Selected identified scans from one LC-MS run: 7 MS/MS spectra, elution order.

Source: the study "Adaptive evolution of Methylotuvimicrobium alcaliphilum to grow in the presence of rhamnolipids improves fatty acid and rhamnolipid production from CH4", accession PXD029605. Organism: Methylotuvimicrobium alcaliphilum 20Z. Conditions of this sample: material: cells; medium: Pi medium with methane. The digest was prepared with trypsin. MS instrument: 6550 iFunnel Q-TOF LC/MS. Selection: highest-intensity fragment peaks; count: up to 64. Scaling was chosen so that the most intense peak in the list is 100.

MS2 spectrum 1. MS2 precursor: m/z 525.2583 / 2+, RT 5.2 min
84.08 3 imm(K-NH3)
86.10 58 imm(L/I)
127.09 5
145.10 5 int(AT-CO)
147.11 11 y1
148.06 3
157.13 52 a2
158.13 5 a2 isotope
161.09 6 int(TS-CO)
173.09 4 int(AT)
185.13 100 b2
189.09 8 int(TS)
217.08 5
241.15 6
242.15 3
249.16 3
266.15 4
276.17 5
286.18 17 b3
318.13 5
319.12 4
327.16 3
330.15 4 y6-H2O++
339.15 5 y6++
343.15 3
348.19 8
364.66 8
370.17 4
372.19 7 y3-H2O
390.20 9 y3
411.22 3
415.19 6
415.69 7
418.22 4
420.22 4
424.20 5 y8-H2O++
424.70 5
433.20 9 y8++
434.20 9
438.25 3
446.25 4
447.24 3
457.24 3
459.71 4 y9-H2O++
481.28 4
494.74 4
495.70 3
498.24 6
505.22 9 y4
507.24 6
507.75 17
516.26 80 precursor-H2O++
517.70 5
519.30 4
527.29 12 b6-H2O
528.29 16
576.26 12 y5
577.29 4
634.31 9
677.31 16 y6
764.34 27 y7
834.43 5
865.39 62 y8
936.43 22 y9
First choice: IATSTADENK, 99%
Elemental formula: C42H72N12O19
Bond coverage: 8 of 9
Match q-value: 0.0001

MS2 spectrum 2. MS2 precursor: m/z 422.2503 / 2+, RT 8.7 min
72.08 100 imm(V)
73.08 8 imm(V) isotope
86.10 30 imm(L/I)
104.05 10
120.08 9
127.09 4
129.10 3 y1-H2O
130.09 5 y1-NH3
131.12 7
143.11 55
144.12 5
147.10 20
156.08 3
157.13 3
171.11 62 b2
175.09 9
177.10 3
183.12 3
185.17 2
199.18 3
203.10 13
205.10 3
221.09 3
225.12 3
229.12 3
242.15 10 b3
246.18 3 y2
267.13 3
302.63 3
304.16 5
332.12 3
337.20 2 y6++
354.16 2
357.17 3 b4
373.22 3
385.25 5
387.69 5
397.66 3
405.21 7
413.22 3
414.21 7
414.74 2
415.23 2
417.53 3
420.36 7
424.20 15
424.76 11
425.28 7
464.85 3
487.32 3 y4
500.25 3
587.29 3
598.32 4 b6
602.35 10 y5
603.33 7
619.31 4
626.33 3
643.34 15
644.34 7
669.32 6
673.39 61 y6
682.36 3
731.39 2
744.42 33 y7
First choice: VAADQLVK, 99%
Elemental formula: C37H66N10O12
Bond coverage: 5 of 7
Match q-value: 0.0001

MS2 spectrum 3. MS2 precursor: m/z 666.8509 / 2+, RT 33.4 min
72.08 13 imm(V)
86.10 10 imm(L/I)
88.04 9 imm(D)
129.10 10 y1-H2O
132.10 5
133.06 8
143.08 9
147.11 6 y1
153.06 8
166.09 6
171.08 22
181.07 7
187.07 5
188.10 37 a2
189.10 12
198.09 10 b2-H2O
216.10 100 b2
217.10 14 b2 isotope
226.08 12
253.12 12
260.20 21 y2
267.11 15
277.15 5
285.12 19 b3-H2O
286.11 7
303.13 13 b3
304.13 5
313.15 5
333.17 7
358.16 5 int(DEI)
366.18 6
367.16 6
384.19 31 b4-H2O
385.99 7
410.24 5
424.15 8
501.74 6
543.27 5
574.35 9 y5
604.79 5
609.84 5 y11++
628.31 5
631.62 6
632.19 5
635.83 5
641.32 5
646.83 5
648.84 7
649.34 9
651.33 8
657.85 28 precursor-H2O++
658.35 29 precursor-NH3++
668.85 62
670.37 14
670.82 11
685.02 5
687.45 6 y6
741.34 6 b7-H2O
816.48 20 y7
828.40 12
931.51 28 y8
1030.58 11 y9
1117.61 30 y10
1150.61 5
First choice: NTSVDEINSILK, 99%
Elemental formula: C56H97N15O22
Bond coverage: 9 of 11
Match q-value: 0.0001

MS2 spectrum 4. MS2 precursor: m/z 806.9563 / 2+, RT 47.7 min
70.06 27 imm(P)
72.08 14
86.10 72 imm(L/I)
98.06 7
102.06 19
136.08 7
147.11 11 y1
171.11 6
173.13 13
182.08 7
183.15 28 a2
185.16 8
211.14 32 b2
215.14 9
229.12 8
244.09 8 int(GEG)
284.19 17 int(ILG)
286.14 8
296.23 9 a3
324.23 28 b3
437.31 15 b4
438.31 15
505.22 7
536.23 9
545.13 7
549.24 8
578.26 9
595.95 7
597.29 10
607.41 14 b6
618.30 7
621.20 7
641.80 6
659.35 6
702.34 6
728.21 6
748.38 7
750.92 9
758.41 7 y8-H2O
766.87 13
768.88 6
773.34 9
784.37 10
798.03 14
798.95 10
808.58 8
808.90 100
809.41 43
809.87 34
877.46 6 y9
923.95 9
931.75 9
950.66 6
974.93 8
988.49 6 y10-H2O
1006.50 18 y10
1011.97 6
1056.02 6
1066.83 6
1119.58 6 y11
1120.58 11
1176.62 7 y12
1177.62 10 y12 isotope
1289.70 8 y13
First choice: LPILGIETATTGEGLK, 90%
Elemental formula: C72H125N17O24
Bond coverage: 7 of 15
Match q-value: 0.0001

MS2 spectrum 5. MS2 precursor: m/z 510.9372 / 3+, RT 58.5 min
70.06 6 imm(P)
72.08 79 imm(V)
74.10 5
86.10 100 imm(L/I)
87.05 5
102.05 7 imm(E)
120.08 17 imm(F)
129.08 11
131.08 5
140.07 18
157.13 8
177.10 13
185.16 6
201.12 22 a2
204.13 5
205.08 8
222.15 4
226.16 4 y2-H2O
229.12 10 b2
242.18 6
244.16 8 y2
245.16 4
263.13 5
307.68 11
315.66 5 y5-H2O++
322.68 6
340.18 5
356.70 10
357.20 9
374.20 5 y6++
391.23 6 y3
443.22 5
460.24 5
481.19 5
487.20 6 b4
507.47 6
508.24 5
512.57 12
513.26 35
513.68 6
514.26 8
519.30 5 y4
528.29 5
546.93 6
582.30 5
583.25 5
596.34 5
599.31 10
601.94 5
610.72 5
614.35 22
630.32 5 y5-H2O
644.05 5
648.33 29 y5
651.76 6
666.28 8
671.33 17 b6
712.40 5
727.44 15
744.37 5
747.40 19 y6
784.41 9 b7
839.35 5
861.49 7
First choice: DLEELALVEQFPK, 99%
Elemental formula: C70H111N15O23
Bond coverage: 8 of 12
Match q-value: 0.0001

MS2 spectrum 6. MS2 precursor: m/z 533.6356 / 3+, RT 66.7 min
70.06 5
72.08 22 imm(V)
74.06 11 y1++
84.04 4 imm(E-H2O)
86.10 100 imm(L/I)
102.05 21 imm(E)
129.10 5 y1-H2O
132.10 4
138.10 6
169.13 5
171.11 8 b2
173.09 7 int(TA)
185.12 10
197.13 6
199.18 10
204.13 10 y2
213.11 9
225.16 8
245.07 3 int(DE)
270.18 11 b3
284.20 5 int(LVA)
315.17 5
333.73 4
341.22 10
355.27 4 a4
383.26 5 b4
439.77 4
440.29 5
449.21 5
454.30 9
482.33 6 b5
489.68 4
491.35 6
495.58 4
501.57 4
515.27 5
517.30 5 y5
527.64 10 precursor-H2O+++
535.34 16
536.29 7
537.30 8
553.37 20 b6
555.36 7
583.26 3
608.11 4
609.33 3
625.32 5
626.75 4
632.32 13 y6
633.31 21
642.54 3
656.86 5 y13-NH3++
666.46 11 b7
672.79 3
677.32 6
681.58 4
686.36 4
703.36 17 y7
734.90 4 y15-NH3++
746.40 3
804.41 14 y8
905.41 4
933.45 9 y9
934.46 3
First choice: IGVLVALETADEALGK, 99%
Elemental formula: C71H123N17O24
Bond coverage: 12 of 15
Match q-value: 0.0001

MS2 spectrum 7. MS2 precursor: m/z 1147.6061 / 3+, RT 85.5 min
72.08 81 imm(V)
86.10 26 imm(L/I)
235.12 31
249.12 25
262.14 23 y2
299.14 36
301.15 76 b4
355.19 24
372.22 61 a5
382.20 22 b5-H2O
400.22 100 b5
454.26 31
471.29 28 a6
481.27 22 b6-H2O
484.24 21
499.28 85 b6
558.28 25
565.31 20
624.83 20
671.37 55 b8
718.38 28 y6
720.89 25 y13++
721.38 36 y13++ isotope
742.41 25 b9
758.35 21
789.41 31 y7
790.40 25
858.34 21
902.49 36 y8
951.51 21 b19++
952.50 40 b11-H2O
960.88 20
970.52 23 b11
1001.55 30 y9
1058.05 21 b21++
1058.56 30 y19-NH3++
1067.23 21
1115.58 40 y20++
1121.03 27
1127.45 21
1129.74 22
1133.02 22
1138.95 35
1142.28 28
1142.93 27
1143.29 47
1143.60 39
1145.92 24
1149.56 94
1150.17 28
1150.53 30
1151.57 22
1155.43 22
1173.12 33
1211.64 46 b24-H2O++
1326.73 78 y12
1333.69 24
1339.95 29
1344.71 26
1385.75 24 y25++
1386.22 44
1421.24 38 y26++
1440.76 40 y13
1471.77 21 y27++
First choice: SGVGVVTAADIQLPHDVEIVNPDLVIANLTQDK, 99%
Elemental formula: C151H250N40O51
Bond coverage: 16 of 32
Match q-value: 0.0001